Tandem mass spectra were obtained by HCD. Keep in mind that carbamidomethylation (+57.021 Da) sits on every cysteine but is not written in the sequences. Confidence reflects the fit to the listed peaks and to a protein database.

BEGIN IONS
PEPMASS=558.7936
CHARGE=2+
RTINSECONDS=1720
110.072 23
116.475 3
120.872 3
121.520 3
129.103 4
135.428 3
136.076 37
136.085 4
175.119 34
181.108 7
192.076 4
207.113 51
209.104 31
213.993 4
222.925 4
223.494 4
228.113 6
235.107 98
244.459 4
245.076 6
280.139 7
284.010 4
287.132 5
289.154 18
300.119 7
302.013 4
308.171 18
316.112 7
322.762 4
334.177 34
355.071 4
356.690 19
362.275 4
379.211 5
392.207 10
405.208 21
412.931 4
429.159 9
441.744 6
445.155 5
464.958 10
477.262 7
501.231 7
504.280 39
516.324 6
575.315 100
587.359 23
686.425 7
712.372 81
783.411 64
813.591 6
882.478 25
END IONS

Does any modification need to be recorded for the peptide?
No modification to report.

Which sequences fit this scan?
YAVAHAVTER
Certainty: high, 99%
Other candidates: none close

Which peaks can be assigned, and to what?
110.072 is imm H | 136.076 is imm Y | 175.119 is y1+ | 181.108 is int AH-CO | 207.113 is a2+ | 209.104 is int AH | 235.107 is b2+ | 280.139 is int AHA | 287.132 is y2-NH3+ | 308.171 is int VAH | 334.177 is b3+ | 356.690 is b7++ | 379.211 is int AVAH | 392.207 is y7++ | 441.744 is y8++ | 477.262 is y9++ | 504.280 is y4+ | 575.315 is y5+ | 712.372 is b7+ | 783.411 is y7+ | 882.478 is y8+

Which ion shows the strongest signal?
The peak at m/z 575.315 is the ion y5+, which here means the last 5 residues (AVTER), charge 1+.

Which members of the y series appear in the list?
y1, y4, y5, y7, y8 and y9.